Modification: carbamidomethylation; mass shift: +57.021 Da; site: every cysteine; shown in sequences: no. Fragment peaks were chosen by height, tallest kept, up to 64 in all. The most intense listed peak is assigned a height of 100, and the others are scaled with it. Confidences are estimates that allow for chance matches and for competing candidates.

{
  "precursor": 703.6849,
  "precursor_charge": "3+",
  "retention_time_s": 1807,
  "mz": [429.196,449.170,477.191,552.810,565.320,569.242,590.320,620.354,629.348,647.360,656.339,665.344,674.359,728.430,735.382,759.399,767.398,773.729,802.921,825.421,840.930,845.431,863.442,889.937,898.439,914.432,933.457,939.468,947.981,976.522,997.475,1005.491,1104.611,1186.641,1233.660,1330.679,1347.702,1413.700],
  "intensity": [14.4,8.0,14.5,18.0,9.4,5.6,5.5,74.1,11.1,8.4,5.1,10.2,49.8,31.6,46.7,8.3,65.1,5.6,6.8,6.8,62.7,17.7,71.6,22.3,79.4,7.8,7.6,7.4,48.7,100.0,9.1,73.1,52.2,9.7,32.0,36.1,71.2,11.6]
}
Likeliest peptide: VDVDFWNEKLQDGFLQR
Estimated confidence: secure
PTMs: none; Formula: C96H141N25O29; Observed mass: 2108.033 Da; Order not shown by the fragments: G13-R17
Fragment matches: 620.35 [y5], 735.38 [y6], 863.44 [y7], 976.52 [y8], 1104.61 [y9], 552.81 [y9++], 1233.66 [y10], 1347.70 [y11], 674.36 [y11++], 767.40 [y12++], 840.93 [y13++], 898.44 [y14++], 947.98 [y15++], 1005.49 [y16++], 429.20 [b4], 845.43 [y7-H2O], 1330.68 [y11-NH3], 665.34 [y11-H2O++], 889.94 [y14-NH3++], 939.47 [y15-NH3++]

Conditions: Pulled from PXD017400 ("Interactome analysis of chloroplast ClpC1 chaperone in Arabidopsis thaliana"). Sample: Arabidopsis thaliana. The sample: material: rosette leaf, StrepTactin affinity eluate. Proteolytic enzyme: trypsin. Spectrometer: Q Exactive.